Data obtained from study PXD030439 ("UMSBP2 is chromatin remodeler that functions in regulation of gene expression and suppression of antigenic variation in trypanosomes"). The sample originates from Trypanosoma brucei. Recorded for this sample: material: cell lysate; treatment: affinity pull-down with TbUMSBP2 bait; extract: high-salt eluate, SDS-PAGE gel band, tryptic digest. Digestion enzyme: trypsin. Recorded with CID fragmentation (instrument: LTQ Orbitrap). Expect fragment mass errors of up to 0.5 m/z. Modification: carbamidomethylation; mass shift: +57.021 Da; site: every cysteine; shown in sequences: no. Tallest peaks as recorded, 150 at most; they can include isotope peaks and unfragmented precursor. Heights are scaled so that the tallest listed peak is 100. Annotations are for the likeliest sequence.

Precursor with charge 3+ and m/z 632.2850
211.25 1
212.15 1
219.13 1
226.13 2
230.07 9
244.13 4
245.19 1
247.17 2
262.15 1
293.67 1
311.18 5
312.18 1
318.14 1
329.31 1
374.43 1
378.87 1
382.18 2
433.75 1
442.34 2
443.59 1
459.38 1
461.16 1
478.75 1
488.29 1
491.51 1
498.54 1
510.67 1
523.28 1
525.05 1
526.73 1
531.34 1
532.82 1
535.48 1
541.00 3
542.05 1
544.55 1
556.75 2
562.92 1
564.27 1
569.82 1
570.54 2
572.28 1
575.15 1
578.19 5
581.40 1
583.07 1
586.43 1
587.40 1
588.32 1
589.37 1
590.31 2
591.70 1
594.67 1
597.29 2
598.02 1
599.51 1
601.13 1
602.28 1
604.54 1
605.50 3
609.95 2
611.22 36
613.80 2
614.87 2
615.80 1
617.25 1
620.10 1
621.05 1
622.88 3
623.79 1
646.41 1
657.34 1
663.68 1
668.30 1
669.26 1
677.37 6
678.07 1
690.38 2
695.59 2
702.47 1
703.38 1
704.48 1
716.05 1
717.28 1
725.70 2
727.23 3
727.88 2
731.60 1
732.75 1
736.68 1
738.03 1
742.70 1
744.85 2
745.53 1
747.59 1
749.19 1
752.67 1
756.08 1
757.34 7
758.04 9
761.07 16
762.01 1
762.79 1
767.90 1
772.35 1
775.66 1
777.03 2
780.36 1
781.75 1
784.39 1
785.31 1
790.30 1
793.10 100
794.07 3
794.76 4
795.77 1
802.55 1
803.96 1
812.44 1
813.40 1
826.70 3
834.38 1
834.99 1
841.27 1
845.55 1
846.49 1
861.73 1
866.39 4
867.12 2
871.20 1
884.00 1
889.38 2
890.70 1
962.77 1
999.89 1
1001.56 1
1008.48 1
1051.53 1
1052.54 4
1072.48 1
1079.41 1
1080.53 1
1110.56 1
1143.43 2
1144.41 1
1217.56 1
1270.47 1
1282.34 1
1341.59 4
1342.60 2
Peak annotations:
244.13,y2
311.18,b2
382.18,b3
541.00,y9^2
578.19,y14^3
677.37,y11^2
727.23,b11^2
757.34,y12^2
777.03,b12^2
793.10,y13^2
Sequence: YM[+15.9949]ACCLM[+15.9949]YRGDVVPK (near certain, 99%)
Mods: oxidation on M2 and oxidation on M7; Precursor error: +4.5 ppm; Intensity explained: 40%; Backbone bonds with an ion: 8 of 14; Precursor neutral mass: 1893.833 Da; Residues the ladder does not order: C5-L6, M7-D11, P14-K15